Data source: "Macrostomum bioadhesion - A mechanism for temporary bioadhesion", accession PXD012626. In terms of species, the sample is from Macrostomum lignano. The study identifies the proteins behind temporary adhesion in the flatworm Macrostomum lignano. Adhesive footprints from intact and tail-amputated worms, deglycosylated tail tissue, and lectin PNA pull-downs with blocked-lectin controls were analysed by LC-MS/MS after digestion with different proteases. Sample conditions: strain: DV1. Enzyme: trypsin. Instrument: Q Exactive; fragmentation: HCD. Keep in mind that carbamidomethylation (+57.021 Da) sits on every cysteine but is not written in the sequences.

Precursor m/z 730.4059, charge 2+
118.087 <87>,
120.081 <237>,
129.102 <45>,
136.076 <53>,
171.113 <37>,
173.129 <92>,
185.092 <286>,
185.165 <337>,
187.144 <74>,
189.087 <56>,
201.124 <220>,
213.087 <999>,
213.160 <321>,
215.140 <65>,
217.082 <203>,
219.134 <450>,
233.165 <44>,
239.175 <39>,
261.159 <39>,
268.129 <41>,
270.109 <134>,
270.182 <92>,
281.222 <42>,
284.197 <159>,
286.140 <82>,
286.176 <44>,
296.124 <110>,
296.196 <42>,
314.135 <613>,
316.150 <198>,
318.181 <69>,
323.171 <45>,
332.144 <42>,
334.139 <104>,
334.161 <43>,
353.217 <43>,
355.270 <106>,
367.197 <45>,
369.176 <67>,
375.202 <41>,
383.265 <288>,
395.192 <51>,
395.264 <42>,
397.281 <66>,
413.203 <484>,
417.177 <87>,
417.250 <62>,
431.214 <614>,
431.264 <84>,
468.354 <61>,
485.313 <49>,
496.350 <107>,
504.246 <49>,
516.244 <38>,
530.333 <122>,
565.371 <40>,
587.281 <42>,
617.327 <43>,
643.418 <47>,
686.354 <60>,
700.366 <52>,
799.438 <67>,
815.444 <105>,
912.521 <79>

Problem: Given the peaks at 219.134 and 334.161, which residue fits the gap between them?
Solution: Gap 115.027: aspartate (D), residue mass 115.027.

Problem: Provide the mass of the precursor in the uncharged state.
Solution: Mass (neutral) 1458.797 Da, computed as (m/z − 1.00728) × 2.

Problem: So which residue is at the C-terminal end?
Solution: Valine, i.e. V.

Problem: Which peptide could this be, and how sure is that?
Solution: IVIGLFGETVPDTV - very high

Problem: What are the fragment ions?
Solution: y1 118.087; imm. F 120.081; IG internal 171.113; PD-CO internal 185.092; a2 185.165; DT-CO internal 189.087; y2-H2O 201.124; PD internal 213.087; b2 213.160; DT internal 217.082; y2 219.134; LF-CO internal 233.165; LF internal 261.159; VIG internal 270.182; IGL internal 284.197; PDT-H2O internal 296.124; PDT internal 314.135; y3-H2O 316.150; GLF internal 318.181; FGE internal 334.139; y3 334.161; a4 355.270; GLFG internal 375.202; b4 383.265; y4-H2O 413.203; y4 431.214; IGLF internal 431.264; a5 468.354; b5 496.350; b6 643.418; b9-H2O 912.521

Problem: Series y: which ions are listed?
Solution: y1, y2, y3 and y4.

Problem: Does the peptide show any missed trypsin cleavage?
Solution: No site was missed.